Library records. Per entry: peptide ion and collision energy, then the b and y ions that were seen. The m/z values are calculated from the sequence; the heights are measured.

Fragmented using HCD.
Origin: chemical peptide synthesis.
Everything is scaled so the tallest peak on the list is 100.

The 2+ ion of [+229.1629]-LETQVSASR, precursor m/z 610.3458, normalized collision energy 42
175.119	80	y1
262.151	13	y2
333.188	11	y3
343.254	35	b1
420.220	20	y4
472.297	58	b2
519.289	14	y5
573.345	39	b3
647.347	14	y6
701.403	100	b4
748.395	43	y7
800.472	30	b5
877.437	38	y8
887.504	27	b6
958.541	7	b7

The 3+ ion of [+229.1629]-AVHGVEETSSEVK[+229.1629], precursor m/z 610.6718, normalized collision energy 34
269.171	72	b3 2+
297.682	100	b4 2+
301.207	18	b1
347.216	22	b5 2+
376.276	44	y1
400.276	52	b2
411.737	33	b6 2+
475.344	36	y2
476.258	18	b7 2+
504.774	1	y7 2+
526.782	3	b8 2+
537.335	22	b3
594.356	35	b4
604.387	15	y3
691.419	22	y4
693.424	13	b5
778.451	21	y5
822.467	7	b6
879.498	12	y6
951.510	4	b7
1008.541	5	y7
1137.584	4	y8

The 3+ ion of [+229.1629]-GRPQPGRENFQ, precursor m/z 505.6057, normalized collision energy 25
147.076	100	y1
222.150	53	b2 2+
270.676	36	b3 2+
294.145	36	y2
334.706	28	b4 2+
424.206	21	y7 2+
443.293	21	b2
540.346	36	b3
554.315	13	b8 2+
750.353	11	y6
847.406	62	y7

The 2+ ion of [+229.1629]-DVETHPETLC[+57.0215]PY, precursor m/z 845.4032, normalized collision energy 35
182.081	6	y1
279.134	100	y2
345.197	22	b1
439.165	31	y3
444.266	14	b2
454.737	6	b6 2+
519.259	85	b7 2+
569.783	58	b8 2+
573.308	50	b3
626.325	18	b9 2+
674.356	86	b4
706.340	18	b10 2+
811.415	92	b5
879.392	3	y7
1037.510	6	b7
1138.558	3	b8
1251.642	3	b9
1411.672	1	b10

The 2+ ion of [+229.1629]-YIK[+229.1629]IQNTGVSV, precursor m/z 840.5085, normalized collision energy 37
118.086	3	y1
205.118	15	y2
304.187	1	y3
393.234	29	b1
506.318	15	b2
552.863	31	b5 2+
609.884	45	b6 2+
660.408	37	b7 2+
688.919	100	b8 2+
738.453	34	b9 2+
781.969	13	b10 2+
863.576	13	b3
976.660	6	b4
1104.718	5	b5
1174.699	4	y9
1218.761	5	b6
1287.783	2	y10
1319.809	3	b7
1376.830	1	b8

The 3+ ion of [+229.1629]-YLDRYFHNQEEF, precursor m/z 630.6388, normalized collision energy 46
166.086	87	y1
389.226	100	b4 2+
393.234	48	b1
470.758	35	b5 2+
506.318	24	b2
544.292	89	b6 2+
612.822	59	b7 2+
621.345	67	b3
669.843	27	b8 2+
733.873	4	b9 2+
777.446	5	b4
940.509	3	b5
1087.577	6	b6

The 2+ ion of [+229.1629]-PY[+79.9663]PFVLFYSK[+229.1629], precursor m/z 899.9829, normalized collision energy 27
376.276	78	y1
463.308	68	y2
570.253	100	b2
626.371	69	y3
773.440	63	y4
814.374	21	b4
886.524	53	y5
913.442	49	b5
985.592	17	y6
1026.526	39	b6
1173.595	25	b7
1229.713	66	y8
1336.658	28	b8

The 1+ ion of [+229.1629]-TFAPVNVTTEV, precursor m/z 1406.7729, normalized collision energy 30
331.218	15	b1
449.224	1	y4
478.286	41	b2
549.323	100	b3
646.376	10	b4
745.445	30	b5
858.457	8	y8
859.488	57	b6
929.494	2	y9
958.556	44	b7
1059.604	22	b8
1160.651	7	b9
1289.694	13	b10

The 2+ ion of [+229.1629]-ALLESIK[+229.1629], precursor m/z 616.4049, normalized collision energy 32
301.207	100	b1
376.276	79	y1
414.291	99	b2
489.360	26	y2
527.375	68	b3
576.392	87	y3
656.418	79	b4
705.434	82	y4
743.450	40	b5
818.518	83	y5
856.534	29	b6
931.603	72	y6

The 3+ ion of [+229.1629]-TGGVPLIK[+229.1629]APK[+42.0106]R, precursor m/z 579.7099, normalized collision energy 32
175.119	43	y1
331.218	18	b1
388.239	4	b2
435.790	14	y5 2+
442.277	18	y3
445.261	16	b3
492.332	14	y6 2+
513.314	25	y4
544.329	64	b4
548.874	3	y7 2+
597.400	78	y8 2+
612.908	100	b8 2+
646.934	5	y9 2+
648.426	85	b9 2+
675.445	8	y10 2+
703.956	29	y11 2+
754.466	62	b6
782.005	53	b11 2+
867.550	5	b7
870.572	12	y5
983.656	5	y6
1193.793	10	y8

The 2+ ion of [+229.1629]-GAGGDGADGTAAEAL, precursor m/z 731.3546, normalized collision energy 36
132.102	28	y1
203.139	28	y2
287.192	5	b1
358.229	13	b2
415.250	13	b3
587.299	68	b5
644.320	80	b6
715.357	100	b7
830.384	77	b8
887.406	42	b9
988.453	37	b10
1059.490	30	b11
1130.528	13	b12
1259.570	5	b13